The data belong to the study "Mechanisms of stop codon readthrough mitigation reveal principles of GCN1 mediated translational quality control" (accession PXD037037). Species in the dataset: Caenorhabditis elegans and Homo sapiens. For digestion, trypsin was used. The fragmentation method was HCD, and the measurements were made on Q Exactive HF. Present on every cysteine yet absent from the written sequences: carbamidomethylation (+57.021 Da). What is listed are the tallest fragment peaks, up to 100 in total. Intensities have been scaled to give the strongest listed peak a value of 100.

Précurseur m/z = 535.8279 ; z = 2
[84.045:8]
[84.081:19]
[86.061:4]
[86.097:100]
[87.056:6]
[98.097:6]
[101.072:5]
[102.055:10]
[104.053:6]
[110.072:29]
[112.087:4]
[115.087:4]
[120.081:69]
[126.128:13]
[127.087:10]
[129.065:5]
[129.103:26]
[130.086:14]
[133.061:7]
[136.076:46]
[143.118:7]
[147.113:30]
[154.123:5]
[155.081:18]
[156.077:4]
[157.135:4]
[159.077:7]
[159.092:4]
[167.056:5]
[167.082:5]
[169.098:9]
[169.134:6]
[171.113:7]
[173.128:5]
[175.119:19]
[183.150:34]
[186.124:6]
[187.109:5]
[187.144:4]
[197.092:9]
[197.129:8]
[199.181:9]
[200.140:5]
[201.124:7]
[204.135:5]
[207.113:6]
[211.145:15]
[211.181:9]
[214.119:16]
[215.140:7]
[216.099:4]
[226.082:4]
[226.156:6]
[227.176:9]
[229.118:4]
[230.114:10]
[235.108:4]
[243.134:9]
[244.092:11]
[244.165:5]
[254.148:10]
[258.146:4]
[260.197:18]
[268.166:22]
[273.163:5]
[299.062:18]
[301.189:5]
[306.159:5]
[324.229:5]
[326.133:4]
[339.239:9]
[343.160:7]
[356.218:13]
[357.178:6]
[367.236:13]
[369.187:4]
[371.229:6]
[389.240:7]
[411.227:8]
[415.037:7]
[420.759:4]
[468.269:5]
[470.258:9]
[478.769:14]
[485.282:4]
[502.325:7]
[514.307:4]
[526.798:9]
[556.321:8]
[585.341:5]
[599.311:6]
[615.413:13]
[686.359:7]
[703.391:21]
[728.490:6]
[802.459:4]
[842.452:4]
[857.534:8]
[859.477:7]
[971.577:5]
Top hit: VNEILLELK
P(correct): 0.99
Modifications: none
Chemical formula: C49H87N11O15
Cleavages seen: 8 of 8
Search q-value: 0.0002
From protein: Arrestin domain-containing protein 17 (arrd-17, O45782)
Position in protein: 38-46
Species: Caenorhabditis elegans
Precursor neutral mass: 1069.641 Da
Marked peaks:
- y1, 147.113
- y2, 260.197
- y3, 389.240
- y4, 502.325
- y5, 615.413
- y6, 728.490
- y7, 857.534
- y8, 971.577
- b2, 214.119
- b3, 343.160
- y1-H2O, 129.103
- y1-NH3, 130.086
- y3-H2O, 371.229
- y7-NH3²⁺, 420.759
- b2-NH3, 197.092
- b3-NH3, 326.133
- a2, 186.124
- internal-EIL, 356.218
- internal-NEI, 357.178
- internal-NEIL, 470.258
- imm. E-H2O, 84.045
- imm. K-NH3, 84.081
- imm. L/I, 86.097
- imm. N, 87.056
- imm. E, 102.055